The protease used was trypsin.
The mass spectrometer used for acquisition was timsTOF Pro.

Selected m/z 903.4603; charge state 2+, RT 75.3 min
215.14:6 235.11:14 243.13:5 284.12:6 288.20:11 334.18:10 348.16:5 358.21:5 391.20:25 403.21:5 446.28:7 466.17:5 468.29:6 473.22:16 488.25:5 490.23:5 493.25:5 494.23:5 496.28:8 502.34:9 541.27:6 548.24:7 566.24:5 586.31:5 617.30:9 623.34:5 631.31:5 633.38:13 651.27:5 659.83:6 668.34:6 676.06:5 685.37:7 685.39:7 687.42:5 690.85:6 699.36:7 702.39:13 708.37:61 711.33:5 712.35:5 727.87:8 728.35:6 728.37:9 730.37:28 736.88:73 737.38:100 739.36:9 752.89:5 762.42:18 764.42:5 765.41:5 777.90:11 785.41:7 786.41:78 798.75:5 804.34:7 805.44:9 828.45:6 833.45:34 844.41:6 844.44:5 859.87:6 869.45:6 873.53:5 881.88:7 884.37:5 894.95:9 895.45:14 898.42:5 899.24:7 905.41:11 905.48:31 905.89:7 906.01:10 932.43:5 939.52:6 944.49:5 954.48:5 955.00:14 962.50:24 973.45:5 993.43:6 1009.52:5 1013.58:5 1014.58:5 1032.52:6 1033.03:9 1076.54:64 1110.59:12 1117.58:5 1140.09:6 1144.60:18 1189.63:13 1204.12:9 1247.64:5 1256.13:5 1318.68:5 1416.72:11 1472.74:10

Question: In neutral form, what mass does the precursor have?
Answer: Neutral mass: 1804.906 Da; formula: (m/z − 1.00728) × 2.

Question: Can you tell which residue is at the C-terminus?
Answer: R = arginine.

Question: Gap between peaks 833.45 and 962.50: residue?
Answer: Here the gap is 129.05, a match for glutamate (E) with its residue mass of 129.04.

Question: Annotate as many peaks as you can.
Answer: 737.38 (y13^2 13C) | 786.41 (y14^2) | 736.88 (y13^2) | 708.37 (y12^2) | 833.45 (y7) | 391.20 (b4) | 962.50 (y8) | 762.42 (y6) | 895.45 (precursor-17^2 13C) | 235.11 (b2) | 633.38 (y5) | 777.90 (y14-17^2) | 288.20 (y2) | 334.18 (b3) | 1472.74 (y13) | 728.37 (y13-18^2 13C) | 502.34 (y4) | 894.95 (precursor-17^2) | 727.87 (y13-18^2) | 699.36 (y12-18^2) | 844.41 (b8) | 659.83 (y11^2) | 728.35 (y13-17^2) | 944.49 (y8-18) | 1318.68 (y11) | 488.25 (b5) | 973.45 (b9)

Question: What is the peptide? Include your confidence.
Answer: AYVGPQLDEAEMTLLR
Chance of being right: 99%

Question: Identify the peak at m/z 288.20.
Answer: You are looking at y2 at m/z 288.20, which corresponds to the last 2 residues (LR), charge 1+.

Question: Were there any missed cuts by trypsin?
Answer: Missed cleavages: none.

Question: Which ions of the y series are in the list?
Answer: y2, y4, y5, y6, y7, y8, y11, y12, y13 and y14.